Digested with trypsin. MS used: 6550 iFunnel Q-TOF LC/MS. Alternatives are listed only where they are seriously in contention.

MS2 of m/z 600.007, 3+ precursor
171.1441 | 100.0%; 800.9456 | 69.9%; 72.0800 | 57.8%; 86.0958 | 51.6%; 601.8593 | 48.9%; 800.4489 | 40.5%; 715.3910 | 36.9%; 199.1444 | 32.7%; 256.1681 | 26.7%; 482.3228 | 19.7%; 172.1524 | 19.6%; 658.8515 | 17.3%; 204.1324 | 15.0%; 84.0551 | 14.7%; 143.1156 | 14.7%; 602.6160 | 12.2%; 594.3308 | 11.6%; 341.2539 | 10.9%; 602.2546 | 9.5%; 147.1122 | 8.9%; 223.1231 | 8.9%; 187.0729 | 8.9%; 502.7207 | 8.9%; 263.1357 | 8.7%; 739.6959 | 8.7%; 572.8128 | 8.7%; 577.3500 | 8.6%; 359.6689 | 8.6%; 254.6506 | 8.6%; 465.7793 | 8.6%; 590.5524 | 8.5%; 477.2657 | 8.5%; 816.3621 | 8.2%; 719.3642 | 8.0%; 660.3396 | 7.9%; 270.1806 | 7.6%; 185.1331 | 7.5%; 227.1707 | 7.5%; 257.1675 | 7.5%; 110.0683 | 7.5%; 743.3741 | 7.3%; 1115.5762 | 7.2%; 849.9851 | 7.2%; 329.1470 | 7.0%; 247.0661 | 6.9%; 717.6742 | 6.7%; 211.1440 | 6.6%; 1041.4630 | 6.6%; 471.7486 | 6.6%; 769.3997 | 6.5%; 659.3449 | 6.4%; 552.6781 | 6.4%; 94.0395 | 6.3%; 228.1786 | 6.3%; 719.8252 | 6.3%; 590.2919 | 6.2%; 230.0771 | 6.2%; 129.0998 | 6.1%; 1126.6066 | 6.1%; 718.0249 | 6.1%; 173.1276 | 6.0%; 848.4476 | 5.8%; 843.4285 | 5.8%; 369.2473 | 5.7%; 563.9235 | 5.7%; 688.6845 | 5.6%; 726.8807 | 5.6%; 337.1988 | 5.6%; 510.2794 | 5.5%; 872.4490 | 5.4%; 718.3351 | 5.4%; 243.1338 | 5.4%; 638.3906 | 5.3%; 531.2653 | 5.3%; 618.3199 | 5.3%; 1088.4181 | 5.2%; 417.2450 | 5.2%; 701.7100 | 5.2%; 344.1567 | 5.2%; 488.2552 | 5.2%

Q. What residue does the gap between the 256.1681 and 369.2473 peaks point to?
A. The interval measures 113.0792 and matches leucine or isoleucine (L/I), residue mass 113.0841.

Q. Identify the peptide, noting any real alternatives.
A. VVGILGDTELYHALLGK, very strong, 99%

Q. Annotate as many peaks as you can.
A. 72.0800 imm(V), 86.0958 imm(L/I), 110.0683 imm(H), 147.1122 y1+, 199.1444 b2+, 204.1324 y2+, 256.1681 b3+, 270.1806 int. VGI, 341.2539 a4+, 369.2473 b4+, 572.8128 y10++, 594.3308 precursor-NH3+++, 638.3906 y6+, 658.8515 y12++, 715.3910 y13++, 800.4489 y15++, 800.9456 y15++ iso1, 849.9851 y16++, 1126.6066 y10-H2O+

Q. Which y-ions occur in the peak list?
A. y1, y2, y6, y10, y12, y13, y15 and y16.

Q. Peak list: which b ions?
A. b2, b3 and b4.

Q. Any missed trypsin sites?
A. None present.

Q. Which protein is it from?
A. Choline / betaine / carnitine ABC transporter-ATP binding subunit (cbcV, Q88R40), residues 373 to 389.